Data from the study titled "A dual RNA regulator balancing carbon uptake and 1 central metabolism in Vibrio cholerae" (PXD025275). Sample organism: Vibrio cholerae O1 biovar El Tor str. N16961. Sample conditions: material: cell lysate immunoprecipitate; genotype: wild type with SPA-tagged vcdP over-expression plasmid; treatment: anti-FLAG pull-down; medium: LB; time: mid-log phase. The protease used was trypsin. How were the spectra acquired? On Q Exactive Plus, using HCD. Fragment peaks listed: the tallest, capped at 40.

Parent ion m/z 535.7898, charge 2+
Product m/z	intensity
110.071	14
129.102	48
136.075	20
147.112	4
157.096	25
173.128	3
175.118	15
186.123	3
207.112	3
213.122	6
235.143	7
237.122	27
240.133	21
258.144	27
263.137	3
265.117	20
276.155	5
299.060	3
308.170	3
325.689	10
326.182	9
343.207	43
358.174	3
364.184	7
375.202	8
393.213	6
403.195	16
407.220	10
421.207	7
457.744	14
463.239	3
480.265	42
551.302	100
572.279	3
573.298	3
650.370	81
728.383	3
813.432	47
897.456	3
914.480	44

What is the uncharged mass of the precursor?
In daltons, 1069.565, from (m/z − 1.00728) × 2.

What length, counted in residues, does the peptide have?
The peptide has 10 residues.

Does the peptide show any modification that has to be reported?
Nope.

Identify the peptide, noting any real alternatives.
GVTYVAHPAR
Match probability: 99%

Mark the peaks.
110.071	Imm-H
129.102	a(2)
136.075	Imm-Y
157.096	b(2)
175.118	y(1)
235.143	int(YV-CO)
237.122	int(TY-CO)
240.133	b(3)-H2O
258.144	b(3)
263.137	int(YV)
265.117	int(TY)
276.155	y(5)^2
308.170	int(VAH)
325.689	y(6)^2
326.182	y(3)-NH3
343.207	y(3)
364.184	int(VTY)
393.213	a(4)
403.195	b(4)-H2O
407.220	y(7)^2
421.207	b(4)
457.744	y(8)^2
463.239	y(4)-NH3
480.265	y(4)
551.302	y(5)
573.298	b(6)-H2O
650.370	y(6)
813.432	y(7)
897.456	y(8)-NH3
914.480	y(8)

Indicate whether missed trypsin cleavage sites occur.
It has none.

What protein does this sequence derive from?
Maltose operon periplasmic protein, putative (VC_A1027, Q9KKS3), residues 159 to 168.

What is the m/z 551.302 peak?
The peak at m/z 551.302 comes from y(5), that is, the last 5 residues (AHPAR), charge 1+.